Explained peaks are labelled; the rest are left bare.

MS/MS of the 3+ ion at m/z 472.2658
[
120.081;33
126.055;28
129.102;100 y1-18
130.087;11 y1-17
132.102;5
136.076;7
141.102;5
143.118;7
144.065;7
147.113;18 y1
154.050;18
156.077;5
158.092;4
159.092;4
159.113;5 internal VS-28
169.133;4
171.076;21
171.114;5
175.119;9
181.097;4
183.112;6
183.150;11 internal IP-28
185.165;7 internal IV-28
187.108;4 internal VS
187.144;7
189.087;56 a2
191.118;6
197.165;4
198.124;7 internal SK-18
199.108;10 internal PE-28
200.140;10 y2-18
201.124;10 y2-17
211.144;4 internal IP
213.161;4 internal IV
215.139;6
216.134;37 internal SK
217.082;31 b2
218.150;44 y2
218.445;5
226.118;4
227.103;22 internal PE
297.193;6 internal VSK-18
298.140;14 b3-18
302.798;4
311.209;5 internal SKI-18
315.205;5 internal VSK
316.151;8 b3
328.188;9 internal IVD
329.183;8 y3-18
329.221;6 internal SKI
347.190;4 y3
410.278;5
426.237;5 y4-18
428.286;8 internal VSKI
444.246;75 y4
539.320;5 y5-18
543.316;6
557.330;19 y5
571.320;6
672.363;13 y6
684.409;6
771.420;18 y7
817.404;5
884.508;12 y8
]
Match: SEVSKIVDIPEAK (very strong)
Chemical formula: C62H107N15O22; Calculated mass: 1413.7715 Da; Share of listed intensity explained: 72%; Observed mass: 1413.776 Da; Peptide ends: one end was not made by the enzyme; Stretches of unproven order: S1-E2, S4-K5

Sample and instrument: Recorded for this sample: material: conidial surface peptides (trypsin shaving); medium: potato dextrose agar. The digestion used trypsin. Source instrument: Q Exactive HF.